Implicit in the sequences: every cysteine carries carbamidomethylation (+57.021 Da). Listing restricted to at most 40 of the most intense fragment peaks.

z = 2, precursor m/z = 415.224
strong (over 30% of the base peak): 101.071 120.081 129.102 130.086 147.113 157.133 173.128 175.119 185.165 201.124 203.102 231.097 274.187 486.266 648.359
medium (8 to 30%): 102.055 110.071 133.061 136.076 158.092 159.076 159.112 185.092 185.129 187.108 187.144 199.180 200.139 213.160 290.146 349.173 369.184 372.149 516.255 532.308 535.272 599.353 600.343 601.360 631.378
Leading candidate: TELPDVR (prob. 0.95)
Theoretical neutral mass: 828.4341 Da; Matched intensity: 29%; Backbone bonds with an ion: 4 of 6; Protein match: Large ribosomal subunit protein bL19c (rpl19, P56356); Location: 18-24; Organism: Chlorella vulgaris; Order taken from the database: T1-E2, P4-D5
Fragment ions:
- 175.119: y1 +R
- 274.187: y2 +V
- 486.266: y4 +PD
- 599.353: y5 +L
- 231.097: b2 +TE
- 158.092: y1-NH3
- 203.102: a2
- 102.055: imm E

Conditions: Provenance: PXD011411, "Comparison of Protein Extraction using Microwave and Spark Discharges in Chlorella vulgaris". The sample was taken from Chlorella vulgaris. Experimental condition: material: whole cells; treatment: spark discharge; extract: pellet; time: directly processed. The proteins underwent trypsin digestion. Tandem mass spectra were obtained on Q Exactive by means of HCD fragmentation.